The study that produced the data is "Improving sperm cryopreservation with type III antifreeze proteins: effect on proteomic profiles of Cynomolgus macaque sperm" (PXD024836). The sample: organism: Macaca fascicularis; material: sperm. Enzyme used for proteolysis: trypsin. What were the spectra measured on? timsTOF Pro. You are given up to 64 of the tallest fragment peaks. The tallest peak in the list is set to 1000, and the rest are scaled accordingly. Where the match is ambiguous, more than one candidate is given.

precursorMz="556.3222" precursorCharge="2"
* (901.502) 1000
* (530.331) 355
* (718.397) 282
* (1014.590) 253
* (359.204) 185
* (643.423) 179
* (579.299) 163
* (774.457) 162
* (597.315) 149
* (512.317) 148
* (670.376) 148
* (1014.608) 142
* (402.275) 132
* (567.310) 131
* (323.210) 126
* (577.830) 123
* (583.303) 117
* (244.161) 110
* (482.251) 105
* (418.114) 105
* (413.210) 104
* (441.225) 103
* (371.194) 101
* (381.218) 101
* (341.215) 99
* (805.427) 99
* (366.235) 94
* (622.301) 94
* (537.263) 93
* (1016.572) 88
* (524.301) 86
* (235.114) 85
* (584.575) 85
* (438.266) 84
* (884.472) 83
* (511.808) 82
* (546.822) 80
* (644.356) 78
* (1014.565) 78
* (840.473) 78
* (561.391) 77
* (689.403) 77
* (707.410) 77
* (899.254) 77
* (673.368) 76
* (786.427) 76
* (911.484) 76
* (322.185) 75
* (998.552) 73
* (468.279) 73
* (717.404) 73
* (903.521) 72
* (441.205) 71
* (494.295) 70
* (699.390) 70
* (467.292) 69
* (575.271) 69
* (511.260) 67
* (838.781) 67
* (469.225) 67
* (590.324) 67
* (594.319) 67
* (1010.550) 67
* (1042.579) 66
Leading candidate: PIEELQKVR
ID confidence: confident
PTMs: none | Molecular formula: C49H86N14O15 | Theoretical neutral mass: 1110.6397 Da | Observed mass: 1110.630 Da
Peak annotations: 402.275: y3 +KVR; 530.331: y4 +Q; 643.423: y5 +L; 901.502: y7 +EE; 1014.590: y8 +I; 469.225: b4; 884.472: y7-NH3